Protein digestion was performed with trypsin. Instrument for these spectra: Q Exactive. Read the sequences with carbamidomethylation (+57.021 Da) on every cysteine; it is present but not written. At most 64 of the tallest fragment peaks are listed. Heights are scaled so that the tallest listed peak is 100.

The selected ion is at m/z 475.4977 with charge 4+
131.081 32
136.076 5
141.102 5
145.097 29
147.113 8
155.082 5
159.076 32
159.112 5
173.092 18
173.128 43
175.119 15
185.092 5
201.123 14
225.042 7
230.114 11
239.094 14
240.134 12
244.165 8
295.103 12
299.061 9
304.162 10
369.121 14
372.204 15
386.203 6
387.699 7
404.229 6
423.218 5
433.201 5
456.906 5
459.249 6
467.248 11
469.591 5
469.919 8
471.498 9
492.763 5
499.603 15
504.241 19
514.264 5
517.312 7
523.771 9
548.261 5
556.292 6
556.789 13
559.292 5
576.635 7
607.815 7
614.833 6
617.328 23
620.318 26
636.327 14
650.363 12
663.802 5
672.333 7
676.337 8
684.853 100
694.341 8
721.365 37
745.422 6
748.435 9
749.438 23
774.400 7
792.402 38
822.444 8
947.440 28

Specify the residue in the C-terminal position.
Arginine, symbol R.

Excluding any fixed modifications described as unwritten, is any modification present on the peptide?
No modifications to list.

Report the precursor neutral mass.
Using (m/z − 1.00728) × 4, the mass is 1897.962 Da.

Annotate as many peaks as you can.
m/z 175.119: y1 +R
m/z 459.249: y9++
m/z 523.771: y10++ +E
m/z 559.292: y11++ +A
m/z 607.815: y12++ +P
m/z 636.327: y13++ +G
m/z 684.853: y14++ +P
m/z 456.906: y14+++
m/z 499.603: y15+++ +K
m/z 173.092: b2 +TA
m/z 676.337: y14-NH3++
m/z 155.082: b2-H2O
m/z 145.097: a2
m/z 230.114: internal ASA

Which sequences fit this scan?
TATEKPGPAEAARQASASR
Chance of being right: 99%
Probable second peptide in the scan: RKEEEVQQQKLAEER, 4+, precursor 475.75. Ions: y2 304.162, y4 504.241, y5 617.328, b5 672.333, y6 745.422